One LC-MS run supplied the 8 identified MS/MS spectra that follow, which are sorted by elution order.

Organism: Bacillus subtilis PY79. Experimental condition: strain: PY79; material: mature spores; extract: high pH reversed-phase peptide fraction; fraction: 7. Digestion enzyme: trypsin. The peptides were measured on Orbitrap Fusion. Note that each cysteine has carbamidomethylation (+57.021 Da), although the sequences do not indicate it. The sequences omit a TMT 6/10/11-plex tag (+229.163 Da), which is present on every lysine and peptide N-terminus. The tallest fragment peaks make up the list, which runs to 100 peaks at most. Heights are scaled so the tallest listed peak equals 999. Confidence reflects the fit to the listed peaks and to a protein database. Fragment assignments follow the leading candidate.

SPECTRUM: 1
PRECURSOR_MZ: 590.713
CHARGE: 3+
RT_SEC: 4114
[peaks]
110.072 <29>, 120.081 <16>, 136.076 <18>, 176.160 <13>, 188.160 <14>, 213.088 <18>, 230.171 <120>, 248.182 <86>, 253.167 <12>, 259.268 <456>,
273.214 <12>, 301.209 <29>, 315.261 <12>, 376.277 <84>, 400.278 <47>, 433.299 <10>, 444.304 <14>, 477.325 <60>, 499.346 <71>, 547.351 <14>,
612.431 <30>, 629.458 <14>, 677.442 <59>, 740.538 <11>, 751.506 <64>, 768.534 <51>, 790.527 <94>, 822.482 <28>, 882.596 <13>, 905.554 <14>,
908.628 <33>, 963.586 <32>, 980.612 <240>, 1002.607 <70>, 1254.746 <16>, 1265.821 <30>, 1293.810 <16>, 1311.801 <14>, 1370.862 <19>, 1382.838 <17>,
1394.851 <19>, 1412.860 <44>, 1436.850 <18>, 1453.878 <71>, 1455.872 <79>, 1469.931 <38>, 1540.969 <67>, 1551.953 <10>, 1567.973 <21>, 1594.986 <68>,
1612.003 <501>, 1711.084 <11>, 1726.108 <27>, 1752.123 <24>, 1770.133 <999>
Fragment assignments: y1 +K 376.277; y2 +T 477.325; y4 +SL 677.442; y5 +L 790.527; y6 +D 905.554; y7 +P 1002.607; y10 +VLR 1370.862; y11 +V 1469.931; b1 +A 301.209; b2 +V 400.278; b3 +V 499.346; b4 +L 612.431; b5 +R 768.534; b6++ +P 433.299; b7 +D 980.612; b8++ +L 547.351; b10 +SL 1293.810; b11 +T 1394.851; b5-NH3 751.506; b7-NH3 963.586; a1 273.214; a5 740.538; a10 1265.821; precursor 1770.133; intact tag 230.171
Interpretation: AVVLRPDLSLTK 0.99

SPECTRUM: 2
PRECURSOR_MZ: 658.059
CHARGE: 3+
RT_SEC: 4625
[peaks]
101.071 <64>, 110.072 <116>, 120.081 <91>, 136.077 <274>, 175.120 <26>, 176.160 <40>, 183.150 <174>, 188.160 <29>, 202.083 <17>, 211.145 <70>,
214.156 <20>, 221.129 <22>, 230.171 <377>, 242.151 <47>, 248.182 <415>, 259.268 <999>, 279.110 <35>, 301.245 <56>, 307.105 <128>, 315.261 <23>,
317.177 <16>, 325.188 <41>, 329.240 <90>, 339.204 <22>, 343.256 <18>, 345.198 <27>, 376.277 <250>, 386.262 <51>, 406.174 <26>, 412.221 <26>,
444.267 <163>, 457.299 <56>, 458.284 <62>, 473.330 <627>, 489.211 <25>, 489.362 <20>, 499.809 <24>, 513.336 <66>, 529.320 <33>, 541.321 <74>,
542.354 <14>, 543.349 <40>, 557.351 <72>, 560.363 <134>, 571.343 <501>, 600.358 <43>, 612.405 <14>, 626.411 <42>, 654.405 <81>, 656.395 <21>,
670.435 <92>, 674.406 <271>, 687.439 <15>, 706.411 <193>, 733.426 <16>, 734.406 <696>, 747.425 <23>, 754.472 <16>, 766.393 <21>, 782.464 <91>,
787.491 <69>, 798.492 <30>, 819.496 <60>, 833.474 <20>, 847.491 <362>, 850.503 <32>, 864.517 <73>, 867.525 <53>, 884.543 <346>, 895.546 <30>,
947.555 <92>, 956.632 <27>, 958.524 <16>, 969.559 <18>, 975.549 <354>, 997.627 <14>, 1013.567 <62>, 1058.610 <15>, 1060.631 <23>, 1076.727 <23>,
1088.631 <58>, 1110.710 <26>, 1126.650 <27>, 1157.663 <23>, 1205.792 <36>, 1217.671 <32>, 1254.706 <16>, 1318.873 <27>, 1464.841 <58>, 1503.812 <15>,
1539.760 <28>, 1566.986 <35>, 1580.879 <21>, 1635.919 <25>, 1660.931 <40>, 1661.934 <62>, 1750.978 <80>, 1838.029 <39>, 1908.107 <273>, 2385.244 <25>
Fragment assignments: y1 +K 376.277; y2 +P 473.330; y3 +S 560.363; y4 +N 674.406; y5 +I 787.491; y6 +P 884.543; y7 +L 997.627; b1 +V 329.240; b2 +G 386.262; b3 +A 457.299; b4 +N 571.343; b5 +Y 734.406; b6 +L 847.491; b7 +Q 975.549; b8 +L 1088.631; y3-H2O 542.354; y4-H2O 656.395; y6-NH3 867.525; b7-NH3 958.524; a1 301.245; a4 543.349; a5 706.411; a6 819.496; a7 947.555; int LP-CO 183.150; int NS 202.083; int LP 211.145; int LQ-CO 214.156; int LQ 242.151; int PIN 325.188; int QLP 339.204; int GANY 406.174; int PINS 412.221; Imm-Q 101.071; Imm-Y 136.077; intact tag 230.171
Interpretation: VGANYLQLPINSPK 0.99

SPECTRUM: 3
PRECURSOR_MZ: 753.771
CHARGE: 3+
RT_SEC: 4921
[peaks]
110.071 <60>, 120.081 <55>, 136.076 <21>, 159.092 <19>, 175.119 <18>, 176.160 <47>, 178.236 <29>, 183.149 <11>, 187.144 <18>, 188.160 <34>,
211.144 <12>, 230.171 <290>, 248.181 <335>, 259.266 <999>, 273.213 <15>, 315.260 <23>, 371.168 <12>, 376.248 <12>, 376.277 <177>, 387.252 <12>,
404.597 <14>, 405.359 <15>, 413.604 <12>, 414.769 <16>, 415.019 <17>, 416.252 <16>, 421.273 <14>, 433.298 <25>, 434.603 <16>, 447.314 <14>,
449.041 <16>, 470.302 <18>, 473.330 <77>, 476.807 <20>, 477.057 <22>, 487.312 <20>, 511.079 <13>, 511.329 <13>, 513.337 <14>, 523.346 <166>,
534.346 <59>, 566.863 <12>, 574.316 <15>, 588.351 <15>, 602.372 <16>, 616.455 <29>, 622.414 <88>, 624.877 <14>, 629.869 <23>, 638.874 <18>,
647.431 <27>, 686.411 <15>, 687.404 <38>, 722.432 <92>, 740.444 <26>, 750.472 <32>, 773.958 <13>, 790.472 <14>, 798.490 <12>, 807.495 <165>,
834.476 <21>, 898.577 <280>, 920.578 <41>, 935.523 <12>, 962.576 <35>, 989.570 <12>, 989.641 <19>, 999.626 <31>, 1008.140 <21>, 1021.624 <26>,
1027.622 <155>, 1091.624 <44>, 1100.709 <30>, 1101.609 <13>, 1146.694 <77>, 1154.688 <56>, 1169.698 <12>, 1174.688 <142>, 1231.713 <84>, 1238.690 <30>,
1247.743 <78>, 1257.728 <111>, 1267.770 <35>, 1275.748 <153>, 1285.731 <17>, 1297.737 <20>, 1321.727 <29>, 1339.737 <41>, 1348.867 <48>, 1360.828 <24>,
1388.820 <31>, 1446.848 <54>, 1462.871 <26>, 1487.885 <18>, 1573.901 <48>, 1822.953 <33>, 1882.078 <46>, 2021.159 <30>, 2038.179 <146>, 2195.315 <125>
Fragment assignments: y1 +K 376.277; y2 +F 523.346; y3 +V 622.414; y4 +Q 750.472; y5 +G 807.495; y6 +I 920.578; y7 +T 1021.624; y9 +EF 1297.737; b4 962.576; b5 +E 1091.624; b6 +F 1238.690; b7 +T 1339.737; y5-NH3 790.472; b4-CH4SO 898.577; b5-CH4SO 1027.622; b6-CH4SO 1174.688; b7-H2O 1321.727; b8-CH4SO 1388.820; b10-CH4SO 1573.901; Imm-F 120.081; intact tag 230.171
Interpretation: M(ox)KLDEFTIGQVFK 0.99

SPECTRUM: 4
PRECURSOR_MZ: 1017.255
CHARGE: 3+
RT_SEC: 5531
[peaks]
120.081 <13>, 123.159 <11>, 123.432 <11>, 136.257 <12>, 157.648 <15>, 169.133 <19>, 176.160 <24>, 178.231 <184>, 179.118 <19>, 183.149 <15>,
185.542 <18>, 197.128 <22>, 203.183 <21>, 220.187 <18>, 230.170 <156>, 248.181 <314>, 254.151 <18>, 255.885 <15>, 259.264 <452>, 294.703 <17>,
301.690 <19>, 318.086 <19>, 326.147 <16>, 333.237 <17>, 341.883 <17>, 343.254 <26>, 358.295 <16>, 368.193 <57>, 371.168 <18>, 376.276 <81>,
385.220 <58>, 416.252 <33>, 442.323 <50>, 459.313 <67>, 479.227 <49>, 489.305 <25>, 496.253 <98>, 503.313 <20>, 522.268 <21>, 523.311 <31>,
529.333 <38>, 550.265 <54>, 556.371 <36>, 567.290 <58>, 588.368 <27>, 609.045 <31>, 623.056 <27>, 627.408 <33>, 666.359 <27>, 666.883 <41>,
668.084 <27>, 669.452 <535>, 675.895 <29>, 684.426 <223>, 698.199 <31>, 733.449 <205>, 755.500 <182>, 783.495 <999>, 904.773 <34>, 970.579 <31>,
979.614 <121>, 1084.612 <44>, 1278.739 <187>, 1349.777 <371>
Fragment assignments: y1 +K 376.276; y2 +M(ox) 523.311; y4 +PI 733.449; b1 +L 343.254; b2 +V 442.323; b3 +N 556.371; b4 +A 627.408; b5 +G 684.426; b6 +V 783.495; b8 +PV 979.614; b11 +GNQ 1278.739; b12 +A 1349.777; y2-CH4SO 459.313; y4-CH4SO 669.452; y7-CH4SO 970.579; a6 755.500; int VP-CO 169.133; int VP 197.128; int GVP 254.151; int PVGN 368.193; int GNQA 371.168; int PVGNQ 496.253; int PVGNQA 567.290; intact tag 230.170
Interpretation: LVNAGVPVGNQAVVLAGINDSVPIM(ox)K 0.90

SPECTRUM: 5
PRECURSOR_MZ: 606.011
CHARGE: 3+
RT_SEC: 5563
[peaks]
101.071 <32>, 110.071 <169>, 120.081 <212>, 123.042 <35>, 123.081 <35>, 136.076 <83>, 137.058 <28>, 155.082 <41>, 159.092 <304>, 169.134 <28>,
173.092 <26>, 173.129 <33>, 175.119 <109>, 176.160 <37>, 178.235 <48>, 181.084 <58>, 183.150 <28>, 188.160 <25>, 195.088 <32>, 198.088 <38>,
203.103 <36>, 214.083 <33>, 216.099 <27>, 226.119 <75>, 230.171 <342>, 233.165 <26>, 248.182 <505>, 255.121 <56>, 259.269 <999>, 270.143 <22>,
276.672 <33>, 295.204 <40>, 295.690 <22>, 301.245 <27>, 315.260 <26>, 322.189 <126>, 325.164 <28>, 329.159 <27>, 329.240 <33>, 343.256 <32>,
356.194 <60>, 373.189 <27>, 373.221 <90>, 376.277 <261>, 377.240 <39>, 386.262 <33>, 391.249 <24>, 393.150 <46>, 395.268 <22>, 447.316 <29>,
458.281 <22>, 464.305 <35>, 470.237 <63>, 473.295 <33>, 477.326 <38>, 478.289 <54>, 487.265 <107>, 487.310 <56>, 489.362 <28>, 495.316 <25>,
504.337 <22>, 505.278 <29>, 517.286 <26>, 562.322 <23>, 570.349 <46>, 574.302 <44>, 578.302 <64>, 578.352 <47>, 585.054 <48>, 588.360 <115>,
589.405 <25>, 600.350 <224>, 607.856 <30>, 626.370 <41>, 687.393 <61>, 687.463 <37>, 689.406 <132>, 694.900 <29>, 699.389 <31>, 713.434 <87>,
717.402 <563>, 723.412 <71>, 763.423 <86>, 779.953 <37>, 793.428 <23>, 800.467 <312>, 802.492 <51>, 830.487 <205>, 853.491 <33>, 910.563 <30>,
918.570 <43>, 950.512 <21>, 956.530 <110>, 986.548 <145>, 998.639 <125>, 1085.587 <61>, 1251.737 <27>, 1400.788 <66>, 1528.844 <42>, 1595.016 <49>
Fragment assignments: y1 +R 175.119; y3 +PT 373.221; y4 +N 487.265; y5 +I 600.350; y6 +I 713.434; y7 +S 800.467; y8 +W 986.548; b1 +V 329.240; b2 +G 386.262; b3 +T 487.310; b4 +T 588.360; b5 +E 717.402; b6 +I 830.487; y3-NH3 356.194; y4-NH3 470.237; b4-H2O 570.349; b5-H2O 699.389; b8-H2O 1085.587; a1 301.245; a5 689.406; a6 802.492; Imm-W 159.092; intact tag 230.171
Interpretation: VGTTEIWSIINPTR 0.99

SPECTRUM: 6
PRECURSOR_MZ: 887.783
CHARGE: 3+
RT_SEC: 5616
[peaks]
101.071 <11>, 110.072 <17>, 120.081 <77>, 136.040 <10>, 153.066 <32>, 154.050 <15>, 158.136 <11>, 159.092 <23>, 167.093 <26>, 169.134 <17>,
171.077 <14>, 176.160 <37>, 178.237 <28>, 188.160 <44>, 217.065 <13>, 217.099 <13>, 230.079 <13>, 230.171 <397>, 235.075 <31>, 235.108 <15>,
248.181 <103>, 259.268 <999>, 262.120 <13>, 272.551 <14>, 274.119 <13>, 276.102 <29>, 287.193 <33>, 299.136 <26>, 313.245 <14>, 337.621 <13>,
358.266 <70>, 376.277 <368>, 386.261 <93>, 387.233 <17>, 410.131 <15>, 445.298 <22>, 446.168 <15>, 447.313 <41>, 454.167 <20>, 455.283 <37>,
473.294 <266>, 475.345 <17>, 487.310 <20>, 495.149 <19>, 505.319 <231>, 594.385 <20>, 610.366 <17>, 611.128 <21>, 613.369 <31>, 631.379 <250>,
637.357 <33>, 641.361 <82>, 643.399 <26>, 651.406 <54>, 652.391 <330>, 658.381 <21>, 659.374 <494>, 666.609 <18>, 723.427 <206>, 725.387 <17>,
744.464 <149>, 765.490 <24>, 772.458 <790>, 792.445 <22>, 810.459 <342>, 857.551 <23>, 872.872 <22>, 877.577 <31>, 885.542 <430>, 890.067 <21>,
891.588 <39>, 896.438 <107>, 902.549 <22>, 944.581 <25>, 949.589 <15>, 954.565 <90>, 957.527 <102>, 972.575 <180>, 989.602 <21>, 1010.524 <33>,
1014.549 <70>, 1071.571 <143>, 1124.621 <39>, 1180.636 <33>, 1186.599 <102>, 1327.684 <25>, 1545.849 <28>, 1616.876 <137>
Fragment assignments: y1 +K 376.277; y2 +E 505.319; y3 +F 652.391; y4 +A 723.427; y5 +S 810.459; y6 +F 957.527; y7 +G 1014.549; y8 +G 1071.571; y9 +D 1186.599; b1 +G 287.193; b2 +V 386.261; b3 +S 473.294; b4 +W 659.374; b5 +L 772.458; b6 +L 885.542; b7 +S 972.575; y2-H2O 487.310; y5-H2O 792.445; b3-H2O 455.283; b4-H2O 641.361; b7-H2O 954.565; a2 358.266; a3 445.298; a4 631.379; a5 744.464; a6 857.551; a7 944.581; int SM(ox)-H2O 217.065; int FS-H2O 217.099; int ND 230.079; int SM(ox) 235.075; int FS 235.108; int GGF 262.120; int SW 274.119; int M(ox)Q 276.102; Imm-Q 101.071; Imm-F 120.081; Imm-W 159.092; intact tag 230.171
Interpretation: GVSWLLSM(ox)QNNDGGFSAFEK 0.99

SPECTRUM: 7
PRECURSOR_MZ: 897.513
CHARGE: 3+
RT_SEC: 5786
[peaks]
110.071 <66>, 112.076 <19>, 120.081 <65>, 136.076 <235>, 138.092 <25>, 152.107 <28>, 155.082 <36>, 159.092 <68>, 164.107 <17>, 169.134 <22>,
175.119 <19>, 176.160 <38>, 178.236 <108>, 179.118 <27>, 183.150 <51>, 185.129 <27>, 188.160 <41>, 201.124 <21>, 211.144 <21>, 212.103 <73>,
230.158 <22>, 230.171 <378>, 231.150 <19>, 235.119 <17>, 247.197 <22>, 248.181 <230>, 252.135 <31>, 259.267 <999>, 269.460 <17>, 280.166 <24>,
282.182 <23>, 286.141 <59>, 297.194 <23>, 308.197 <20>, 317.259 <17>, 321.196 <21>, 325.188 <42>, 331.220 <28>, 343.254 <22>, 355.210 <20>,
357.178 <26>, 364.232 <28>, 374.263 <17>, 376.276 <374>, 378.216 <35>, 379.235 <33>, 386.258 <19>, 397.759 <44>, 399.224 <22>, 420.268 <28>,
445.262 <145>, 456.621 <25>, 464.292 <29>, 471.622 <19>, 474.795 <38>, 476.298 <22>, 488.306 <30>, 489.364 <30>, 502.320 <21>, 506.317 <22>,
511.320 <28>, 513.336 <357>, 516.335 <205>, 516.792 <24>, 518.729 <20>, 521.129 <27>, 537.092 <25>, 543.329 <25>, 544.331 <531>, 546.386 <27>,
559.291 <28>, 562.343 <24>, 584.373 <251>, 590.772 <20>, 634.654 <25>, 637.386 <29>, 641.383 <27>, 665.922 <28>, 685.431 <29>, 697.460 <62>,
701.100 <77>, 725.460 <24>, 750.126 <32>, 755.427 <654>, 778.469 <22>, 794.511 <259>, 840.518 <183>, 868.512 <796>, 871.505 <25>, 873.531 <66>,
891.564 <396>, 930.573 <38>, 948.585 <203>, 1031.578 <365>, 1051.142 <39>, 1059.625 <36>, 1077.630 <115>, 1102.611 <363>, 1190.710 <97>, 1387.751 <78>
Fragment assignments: y1 +K 376.276; y2 +H 513.336; y3 +A 584.373; y4 +L 697.460; y5 +P 794.511; y5++ 397.759; y6 +P 891.564; y7 +G 948.585; y7++ 474.795; y8 +E 1077.630; y9 +I 1190.710; b1 +T 331.220; b2 +N 445.262; b3 +V 544.331; b4 +P 641.383; b5 +N 755.427; b6 +I 868.512; b7 +Y 1031.578; b8 +A 1102.611; b11 +IGD 1387.751; y8-H2O 1059.625; a3 516.335; a6 840.518; int GP 155.082; int PL-CO 183.150; int AI 185.129; int PL 211.144; int PN 212.103; int GPP 252.135; int PLA 282.182; int IGD 286.141; int PPL 308.197; int PNI 325.188; int AIGD 357.178; int PPLA 379.235; int IGDI 399.224; int PNIYA 559.291; Imm-H 110.071; Imm-Y 136.076; intact tag 230.171
Interpretation: TNVPNIYAIGDIIEGPPLAHK 0.99

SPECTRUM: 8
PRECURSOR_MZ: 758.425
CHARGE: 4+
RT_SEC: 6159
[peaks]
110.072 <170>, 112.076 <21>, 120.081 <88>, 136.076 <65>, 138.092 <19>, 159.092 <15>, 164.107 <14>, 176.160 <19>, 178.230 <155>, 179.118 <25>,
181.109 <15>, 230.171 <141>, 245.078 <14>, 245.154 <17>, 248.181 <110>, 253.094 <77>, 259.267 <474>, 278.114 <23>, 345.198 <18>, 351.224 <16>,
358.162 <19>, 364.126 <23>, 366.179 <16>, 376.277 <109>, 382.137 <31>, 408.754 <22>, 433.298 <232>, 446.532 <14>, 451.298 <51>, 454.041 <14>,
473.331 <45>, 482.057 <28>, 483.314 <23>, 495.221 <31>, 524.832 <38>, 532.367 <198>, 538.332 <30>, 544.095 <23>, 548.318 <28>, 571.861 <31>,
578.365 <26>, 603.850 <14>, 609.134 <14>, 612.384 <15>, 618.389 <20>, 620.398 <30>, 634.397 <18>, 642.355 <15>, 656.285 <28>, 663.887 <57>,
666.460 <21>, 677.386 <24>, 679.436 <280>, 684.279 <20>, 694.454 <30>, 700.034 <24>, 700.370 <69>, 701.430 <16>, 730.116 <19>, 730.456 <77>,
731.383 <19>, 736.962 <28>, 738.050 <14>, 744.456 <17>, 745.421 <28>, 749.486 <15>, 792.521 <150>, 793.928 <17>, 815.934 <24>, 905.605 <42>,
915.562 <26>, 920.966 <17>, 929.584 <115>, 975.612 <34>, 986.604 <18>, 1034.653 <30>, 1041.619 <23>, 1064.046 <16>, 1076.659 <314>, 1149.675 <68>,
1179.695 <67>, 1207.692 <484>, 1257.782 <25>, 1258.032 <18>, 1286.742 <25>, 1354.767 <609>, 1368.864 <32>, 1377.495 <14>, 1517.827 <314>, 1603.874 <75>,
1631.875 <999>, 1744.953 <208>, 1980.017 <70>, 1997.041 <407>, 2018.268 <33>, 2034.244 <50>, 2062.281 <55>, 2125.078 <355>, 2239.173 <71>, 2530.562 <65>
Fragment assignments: y1 +K 376.277; y2 +G 433.298; y3 +V 532.367; y4 +F 679.436; y5 +L 792.521; y6 +L 905.605; y7 +E 1034.653; y8 +D 1149.675; y9 +H 1286.742; b1 +D 345.198; b4++ +KGG 408.754; b5 +I 929.584; b6 +F 1076.659; b7 +M 1207.692; b8 +F 1354.767; b9 +Y 1517.827; b10 +N 1631.875; b11 +I 1744.953; b13 +HD 1997.041; b15 +EL 2239.173; b13-NH3 1980.017; a7 1179.695; a10 1603.874; int DE 245.078; int HD 253.094; int YN 278.114; int DEL 358.162; int HDE-H2O 364.126; int IHD 366.179; int HDE 382.137; int IHDE 495.221; Imm-H 110.072; Imm-F 120.081; Imm-Y 136.076; intact tag 230.171
Interpretation: DKGGIFMFYNIHDELLFVGK 0.99